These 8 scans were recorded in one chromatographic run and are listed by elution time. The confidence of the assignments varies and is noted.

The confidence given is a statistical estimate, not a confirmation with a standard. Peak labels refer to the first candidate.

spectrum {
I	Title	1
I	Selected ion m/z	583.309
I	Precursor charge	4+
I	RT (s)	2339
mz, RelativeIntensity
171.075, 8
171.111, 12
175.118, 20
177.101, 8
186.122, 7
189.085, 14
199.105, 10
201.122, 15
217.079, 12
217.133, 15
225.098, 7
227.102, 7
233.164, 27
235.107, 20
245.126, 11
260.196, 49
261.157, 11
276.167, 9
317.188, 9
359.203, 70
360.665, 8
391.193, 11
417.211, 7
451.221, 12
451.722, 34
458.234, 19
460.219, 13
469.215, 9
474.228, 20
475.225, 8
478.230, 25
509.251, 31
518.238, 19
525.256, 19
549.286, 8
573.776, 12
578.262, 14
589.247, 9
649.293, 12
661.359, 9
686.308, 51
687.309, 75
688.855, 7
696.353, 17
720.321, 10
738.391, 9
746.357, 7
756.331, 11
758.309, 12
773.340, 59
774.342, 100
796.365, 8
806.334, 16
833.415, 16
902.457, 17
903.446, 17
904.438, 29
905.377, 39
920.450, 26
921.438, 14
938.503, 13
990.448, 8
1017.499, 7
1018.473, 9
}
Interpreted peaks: -
Sequence: no peptide assigned

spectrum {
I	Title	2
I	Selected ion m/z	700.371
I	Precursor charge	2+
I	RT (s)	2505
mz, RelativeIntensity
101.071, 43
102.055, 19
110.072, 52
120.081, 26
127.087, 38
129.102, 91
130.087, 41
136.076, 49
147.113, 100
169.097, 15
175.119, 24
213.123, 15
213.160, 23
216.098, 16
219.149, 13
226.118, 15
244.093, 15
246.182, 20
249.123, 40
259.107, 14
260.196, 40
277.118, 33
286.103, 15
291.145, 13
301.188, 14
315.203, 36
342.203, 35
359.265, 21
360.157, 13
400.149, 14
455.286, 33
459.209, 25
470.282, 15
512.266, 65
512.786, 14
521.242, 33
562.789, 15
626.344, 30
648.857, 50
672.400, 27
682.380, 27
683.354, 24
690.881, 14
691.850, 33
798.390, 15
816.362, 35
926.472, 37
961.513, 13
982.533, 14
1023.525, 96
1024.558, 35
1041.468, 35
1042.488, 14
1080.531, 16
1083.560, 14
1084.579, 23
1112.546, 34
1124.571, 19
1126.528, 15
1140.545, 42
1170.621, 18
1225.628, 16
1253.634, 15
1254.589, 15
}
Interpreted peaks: 147.11 y1+, 260.20 y2+, 359.27 y3+, 244.09 b2+, 816.36 b7+, 1041.47 b9+, 521.24 b9++, 1140.55 b10+, 1253.63 b11+, 129.10 y1-H2O+, 130.09 y1-NH3+, 101.07 a1+, 216.10 a2+, 1112.55 a10+, 1225.63 a11+, 691.85 prec-NH3++, 120.08 imm. F
Sequence: (+57.02)-ADDGRPFPQVIK
Est. probability: 0.20
Other contenders: AD(+57.02)DGRPFPQVIK (prob. 0.10)

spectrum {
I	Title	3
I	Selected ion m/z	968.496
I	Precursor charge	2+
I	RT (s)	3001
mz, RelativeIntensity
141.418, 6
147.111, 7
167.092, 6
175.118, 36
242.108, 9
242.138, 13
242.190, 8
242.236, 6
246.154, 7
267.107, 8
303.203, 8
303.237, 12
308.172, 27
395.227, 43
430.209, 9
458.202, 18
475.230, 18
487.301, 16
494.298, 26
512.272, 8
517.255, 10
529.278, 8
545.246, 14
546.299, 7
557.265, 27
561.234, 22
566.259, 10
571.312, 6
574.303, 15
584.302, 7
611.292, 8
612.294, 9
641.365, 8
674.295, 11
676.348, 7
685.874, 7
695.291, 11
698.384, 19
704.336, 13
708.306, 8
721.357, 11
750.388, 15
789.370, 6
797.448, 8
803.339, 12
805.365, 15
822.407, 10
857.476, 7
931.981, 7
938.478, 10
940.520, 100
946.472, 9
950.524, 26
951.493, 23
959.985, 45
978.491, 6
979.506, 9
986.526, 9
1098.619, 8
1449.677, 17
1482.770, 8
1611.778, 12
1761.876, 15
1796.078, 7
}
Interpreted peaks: 175.12 y1+, 246.15 y2+, 487.30 y4+, 857.48 y7+, 986.53 y8+, 685.87 y11++, 750.39 y12++, 308.17 b2+, 566.26 b4+, 695.29 b5+, 1449.68 b11+, 789.37 b12++, 1761.88 b14+, 1482.77 y12-NH3+, 1611.78 y13-NH3+, 959.99 prec-NH3++
Sequence: (+57.02)-IHEEEVRELQEQLAR
Est. probability: 0.45
Other contenders: IH(+57.02)EEEVRELQEQLAR (prob. 0.25)

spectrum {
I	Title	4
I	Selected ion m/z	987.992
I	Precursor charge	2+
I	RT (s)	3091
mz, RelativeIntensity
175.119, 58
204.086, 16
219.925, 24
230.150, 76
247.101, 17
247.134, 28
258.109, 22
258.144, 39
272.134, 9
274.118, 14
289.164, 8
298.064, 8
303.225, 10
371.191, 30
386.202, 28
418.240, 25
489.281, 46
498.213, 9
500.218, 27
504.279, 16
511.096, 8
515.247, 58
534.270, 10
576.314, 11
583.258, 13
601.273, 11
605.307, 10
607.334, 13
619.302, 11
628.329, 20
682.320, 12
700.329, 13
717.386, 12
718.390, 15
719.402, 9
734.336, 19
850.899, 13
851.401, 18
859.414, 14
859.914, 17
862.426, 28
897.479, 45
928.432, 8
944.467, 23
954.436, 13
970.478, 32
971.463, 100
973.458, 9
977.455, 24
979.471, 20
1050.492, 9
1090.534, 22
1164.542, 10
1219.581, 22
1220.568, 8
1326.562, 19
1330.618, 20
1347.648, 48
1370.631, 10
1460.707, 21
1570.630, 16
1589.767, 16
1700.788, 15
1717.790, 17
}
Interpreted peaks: 175.12 y1+, 504.28 y4+, 619.30 y5+, 734.34 y6+, 862.43 y7+, 977.46 y8+, 1090.53 y9+, 1219.58 y10+, 1347.65 y11+, 1460.71 y12+, 1589.77 y13+, 859.41 y14++, 258.14 b2+, 386.20 b3+, 515.25 b4+, 628.33 b5+, 1330.62 y11-NH3+, 1700.79 y14-NH3+, 850.90 y14-NH3++, 498.21 b4-NH3+, 230.15 a2+, 979.47 prec-NH3++, 258.11 internal QE, 371.19 internal IQE, 851.40 y14-NH3++ iso1, 859.91 y14++ iso1
Sequence: (+57.02)-SIQEIQELDKDDESLR
Est. probability: 0.65

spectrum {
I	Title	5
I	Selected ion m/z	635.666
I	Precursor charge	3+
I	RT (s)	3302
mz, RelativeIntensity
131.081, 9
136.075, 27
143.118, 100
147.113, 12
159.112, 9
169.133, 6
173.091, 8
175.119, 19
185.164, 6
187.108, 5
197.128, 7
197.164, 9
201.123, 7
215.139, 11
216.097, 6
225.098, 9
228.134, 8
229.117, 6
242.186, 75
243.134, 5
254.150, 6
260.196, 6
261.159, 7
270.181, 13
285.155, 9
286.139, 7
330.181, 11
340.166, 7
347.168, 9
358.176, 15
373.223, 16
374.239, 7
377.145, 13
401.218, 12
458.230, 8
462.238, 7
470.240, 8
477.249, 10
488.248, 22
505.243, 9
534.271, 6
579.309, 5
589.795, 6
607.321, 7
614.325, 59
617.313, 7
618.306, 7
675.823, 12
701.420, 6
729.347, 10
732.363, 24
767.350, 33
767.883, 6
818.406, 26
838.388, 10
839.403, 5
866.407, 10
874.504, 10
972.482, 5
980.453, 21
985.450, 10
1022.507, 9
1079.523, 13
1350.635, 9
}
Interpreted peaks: 175.12 y1+, 347.17 y3+, 614.33 y6+, 729.35 y7+, 866.41 y8+, 980.45 y9+, 1079.52 y10+, 589.80 y11++, 1350.64 y13+, 675.82 y13++, 732.36 y14++, 767.88 y15++, 818.41 y16++, 270.18 b2+, 143.12 a1+, 242.19 a2+, 173.09 internal TA, 201.12 internal VT, 228.13 internal AVG, 286.14 internal IGD
Sequence: (+57.02)-LVTAIGDVVNHDPAVGDR
Est. probability: 0.60

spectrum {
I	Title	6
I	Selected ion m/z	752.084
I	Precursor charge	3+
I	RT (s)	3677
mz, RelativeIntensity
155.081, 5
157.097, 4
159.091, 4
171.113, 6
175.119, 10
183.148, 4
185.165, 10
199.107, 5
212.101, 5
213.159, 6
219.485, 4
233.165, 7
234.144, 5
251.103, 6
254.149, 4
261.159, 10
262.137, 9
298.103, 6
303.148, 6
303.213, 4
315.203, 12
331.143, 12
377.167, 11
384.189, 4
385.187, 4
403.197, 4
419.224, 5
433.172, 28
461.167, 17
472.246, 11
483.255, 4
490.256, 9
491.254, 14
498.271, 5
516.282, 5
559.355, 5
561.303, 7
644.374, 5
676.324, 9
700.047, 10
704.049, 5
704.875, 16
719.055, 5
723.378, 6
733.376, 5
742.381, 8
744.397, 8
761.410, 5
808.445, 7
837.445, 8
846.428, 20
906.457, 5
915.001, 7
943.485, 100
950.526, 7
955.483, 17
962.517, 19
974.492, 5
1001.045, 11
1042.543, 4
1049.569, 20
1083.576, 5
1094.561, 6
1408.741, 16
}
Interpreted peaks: 315.20 y3+, 808.45 y14++, 915.00 y16++, 950.53 y17++, 1001.05 y18++, 1049.57 y19++, 700.05 y19+++, 157.10 b1+, 254.15 b2+, 906.46 b16++
Sequence: (+57.02)-VPTANVSVVDLTC(+57.02)RLEKPAK
Est. probability: 0.35

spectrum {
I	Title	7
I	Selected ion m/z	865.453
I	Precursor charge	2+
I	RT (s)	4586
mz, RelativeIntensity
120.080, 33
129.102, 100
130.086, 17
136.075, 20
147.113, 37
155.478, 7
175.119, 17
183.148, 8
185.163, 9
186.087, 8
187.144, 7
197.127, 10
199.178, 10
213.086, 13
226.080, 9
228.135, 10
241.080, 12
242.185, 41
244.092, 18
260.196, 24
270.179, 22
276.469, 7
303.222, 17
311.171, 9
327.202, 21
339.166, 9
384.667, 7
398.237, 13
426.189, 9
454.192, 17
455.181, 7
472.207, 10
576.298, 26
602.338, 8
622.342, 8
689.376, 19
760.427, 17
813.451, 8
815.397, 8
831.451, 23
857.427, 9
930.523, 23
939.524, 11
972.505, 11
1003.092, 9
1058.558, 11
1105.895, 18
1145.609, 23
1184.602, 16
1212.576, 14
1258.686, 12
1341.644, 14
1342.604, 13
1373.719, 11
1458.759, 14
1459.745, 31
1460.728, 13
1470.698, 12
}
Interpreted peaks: 147.11 y1+, 260.20 y2+, 576.30 y5+, 689.38 y6+, 760.43 y7+, 831.45 y8+, 930.52 y9+, 1145.61 y11+, 1258.69 y12+, 1373.72 y13+, 244.09 b2+, 472.21 b4+, 1470.70 b14+, 129.10 y1-H2O+, 130.09 y1-NH3+, 242.19 y2-H2O+, 813.45 y8-H2O+, 226.08 b2-H2O+, 339.17 b3-H2O+, 454.19 b4-H2O+, 455.18 b4-NH3+
Sequence: ENLDLSQVAAISNDLK
Est. probability: 0.99
Monoisotopic mass: 1728.8894 Da
Intensity explained: 49%
Specificity: one end was not made by the enzyme
Residues the ladder does not order: E1-N2, S6-Q7, S12-D14

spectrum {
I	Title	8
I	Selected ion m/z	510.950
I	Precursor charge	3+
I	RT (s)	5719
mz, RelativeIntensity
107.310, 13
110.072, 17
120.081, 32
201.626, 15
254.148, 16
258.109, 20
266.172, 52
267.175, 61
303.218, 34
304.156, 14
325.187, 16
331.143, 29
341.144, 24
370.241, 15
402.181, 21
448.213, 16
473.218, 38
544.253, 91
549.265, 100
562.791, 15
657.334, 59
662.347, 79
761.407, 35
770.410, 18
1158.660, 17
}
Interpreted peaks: 448.21 y4+, 549.27 y5+, 662.35 y6+, 761.41 y7+, 331.14 b2+, 402.18 b3+, 473.22 b4+, 544.25 b5+, 657.33 b6+, 770.41 b7+
Sequence: (+57.02)-C(+57.02)LAAALIVLTESGR
Est. probability: 0.75

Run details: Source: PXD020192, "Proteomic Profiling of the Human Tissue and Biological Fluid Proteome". The biological source of the sample is Homo sapiens. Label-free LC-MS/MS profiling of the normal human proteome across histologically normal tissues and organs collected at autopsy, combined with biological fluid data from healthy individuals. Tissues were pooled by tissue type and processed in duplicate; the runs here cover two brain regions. Recorded for this sample: material: medulla oblongata; clinical group: normal. Peptides were produced with trypsin as the protease. Mass spectrometer Q Exactive HF, fragmentation HCD.